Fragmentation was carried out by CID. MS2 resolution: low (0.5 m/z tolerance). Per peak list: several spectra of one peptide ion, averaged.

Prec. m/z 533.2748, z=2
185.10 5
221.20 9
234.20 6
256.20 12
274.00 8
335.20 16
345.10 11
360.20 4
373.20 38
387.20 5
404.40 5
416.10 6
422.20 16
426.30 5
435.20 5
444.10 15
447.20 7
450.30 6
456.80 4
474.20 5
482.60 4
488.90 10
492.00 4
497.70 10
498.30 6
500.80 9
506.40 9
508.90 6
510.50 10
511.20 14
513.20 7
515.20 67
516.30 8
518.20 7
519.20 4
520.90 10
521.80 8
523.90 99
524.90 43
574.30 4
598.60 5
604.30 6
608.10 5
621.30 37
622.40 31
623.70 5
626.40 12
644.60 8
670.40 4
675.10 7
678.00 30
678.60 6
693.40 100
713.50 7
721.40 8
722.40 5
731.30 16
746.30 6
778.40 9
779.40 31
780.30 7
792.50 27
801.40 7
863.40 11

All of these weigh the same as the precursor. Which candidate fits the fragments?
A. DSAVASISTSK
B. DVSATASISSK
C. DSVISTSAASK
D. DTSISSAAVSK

DSAVASISTSK, labeled A.

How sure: 99%
Matched peaks:
ion	m/z
b2-H2O	185.10
y2	234.20
b3-H2O	256.20
y3	335.20
a4	345.10
b4	373.20
y4	422.20
b5-H2O	426.30
b5	444.10
b6-H2O	513.20
precursor-H2O++	523.90
y6-H2O	604.30
b7-H2O	626.40
y7	693.40
b8	731.30
y8	792.50
y9	863.40